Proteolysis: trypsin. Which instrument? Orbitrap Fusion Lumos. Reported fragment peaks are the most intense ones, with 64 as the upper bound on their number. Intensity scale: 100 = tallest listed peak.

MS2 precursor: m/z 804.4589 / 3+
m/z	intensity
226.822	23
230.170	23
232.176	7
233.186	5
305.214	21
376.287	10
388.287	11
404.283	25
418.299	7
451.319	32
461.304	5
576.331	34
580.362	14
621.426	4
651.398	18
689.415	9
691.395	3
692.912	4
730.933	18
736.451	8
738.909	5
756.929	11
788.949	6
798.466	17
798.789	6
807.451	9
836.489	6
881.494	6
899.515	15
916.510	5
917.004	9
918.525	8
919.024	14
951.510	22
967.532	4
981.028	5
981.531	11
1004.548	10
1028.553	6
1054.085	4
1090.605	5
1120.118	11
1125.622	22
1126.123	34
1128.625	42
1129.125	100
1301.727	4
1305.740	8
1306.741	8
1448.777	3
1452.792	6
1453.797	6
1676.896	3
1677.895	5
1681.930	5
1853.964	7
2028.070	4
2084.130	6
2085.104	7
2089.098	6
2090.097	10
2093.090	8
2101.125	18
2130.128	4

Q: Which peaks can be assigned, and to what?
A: tag ion 305.214; a1 376.287; b1 404.283; y1 451.319; b2 461.304; b3 576.331; y2 580.362; y3 651.398; b4 689.415; y7(2+) 730.933; b8(2+) 756.929; y4 798.466; precursor-NH3(3+) 798.789; b9(2+) 807.451; b5 836.489; y5 899.515; b11(2+) 916.510; b11(2+) M+1 917.004; y10(2+) 918.525; y10(2+) M+1 919.024; b6 951.510; y11-NH3(2+) 967.532; b12(2+) 981.028; y12(2+) 1004.548; y6 1028.553

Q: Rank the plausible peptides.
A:
* (tmtpro)-VGDLFDK(tmtpro)ETFAEK(tmtpro) (very high)

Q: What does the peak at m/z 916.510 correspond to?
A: Identity of m/z 916.510: b11(2+) - the first 11 residues (VGDLFDKETFA), charge 2+.

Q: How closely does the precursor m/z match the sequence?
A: The calculated value is m/z 804.4595, and the resulting error is -0.7 ppm.

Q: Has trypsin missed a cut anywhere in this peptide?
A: Yes: after K7 (1 in all).